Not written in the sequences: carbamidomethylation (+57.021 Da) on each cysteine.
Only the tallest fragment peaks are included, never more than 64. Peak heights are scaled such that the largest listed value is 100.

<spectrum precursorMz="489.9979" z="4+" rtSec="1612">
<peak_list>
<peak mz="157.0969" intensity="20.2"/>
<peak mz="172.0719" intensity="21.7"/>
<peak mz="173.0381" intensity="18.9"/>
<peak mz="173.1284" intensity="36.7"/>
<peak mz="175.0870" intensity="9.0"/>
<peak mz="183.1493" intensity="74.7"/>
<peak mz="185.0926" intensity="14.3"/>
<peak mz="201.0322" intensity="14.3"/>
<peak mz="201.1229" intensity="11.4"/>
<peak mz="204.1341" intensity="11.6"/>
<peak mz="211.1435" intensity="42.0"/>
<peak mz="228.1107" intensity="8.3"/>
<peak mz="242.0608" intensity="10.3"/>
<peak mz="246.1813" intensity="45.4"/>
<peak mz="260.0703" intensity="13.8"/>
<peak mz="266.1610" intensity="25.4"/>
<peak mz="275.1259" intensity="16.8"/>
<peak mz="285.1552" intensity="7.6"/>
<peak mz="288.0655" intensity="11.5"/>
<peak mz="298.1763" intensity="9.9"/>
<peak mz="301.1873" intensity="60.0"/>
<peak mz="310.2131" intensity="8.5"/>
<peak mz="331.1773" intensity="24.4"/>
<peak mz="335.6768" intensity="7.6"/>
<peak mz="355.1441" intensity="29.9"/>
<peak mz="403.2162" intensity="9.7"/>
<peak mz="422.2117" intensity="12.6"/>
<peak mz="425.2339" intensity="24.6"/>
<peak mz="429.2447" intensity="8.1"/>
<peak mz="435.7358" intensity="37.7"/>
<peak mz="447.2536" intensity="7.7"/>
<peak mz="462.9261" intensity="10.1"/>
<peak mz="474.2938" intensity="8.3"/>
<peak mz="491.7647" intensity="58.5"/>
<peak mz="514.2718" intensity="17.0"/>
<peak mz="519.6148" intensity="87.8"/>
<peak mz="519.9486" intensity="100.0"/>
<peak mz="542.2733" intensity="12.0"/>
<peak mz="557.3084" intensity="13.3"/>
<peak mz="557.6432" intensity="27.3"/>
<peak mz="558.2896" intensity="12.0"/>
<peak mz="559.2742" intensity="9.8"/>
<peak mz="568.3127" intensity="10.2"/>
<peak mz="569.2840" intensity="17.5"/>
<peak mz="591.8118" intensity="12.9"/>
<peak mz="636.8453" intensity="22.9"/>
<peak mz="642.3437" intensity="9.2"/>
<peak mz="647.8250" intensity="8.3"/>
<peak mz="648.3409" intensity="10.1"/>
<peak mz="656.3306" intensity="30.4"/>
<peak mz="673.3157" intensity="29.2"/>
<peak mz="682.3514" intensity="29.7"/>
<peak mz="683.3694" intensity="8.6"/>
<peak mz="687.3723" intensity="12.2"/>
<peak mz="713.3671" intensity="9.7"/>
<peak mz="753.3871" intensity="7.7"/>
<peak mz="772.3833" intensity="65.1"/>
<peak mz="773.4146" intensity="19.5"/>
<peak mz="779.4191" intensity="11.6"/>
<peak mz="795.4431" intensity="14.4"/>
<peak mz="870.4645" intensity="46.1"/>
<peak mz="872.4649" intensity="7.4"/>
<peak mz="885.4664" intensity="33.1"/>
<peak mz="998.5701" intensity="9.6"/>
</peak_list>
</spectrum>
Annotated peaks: 204.1341 y2, 301.1873 y3, 429.2447 y5, 558.2896 y6, 673.3157 y7, 772.3833 y8, 885.4664 y9, 491.7647 y10²⁺, 310.2131 int(PLV)
Leading candidate: STPTAEDVTAPLVDEGAPGK with an M+2 precursor [probable]
Modifications: none; Molecular formula: C83H135N21O33; Calculated mass: 1953.9531 Da; Share of listed intensity explained: 20%; Species: Homo sapiens; Measured neutral mass: 1955.962 Da (M+2 peak)

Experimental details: The biological source of the sample is Homo sapiens. Protein cleavage by trypsin. Fragmentation by HCD; spectra measured on Orbitrap Exploris 480.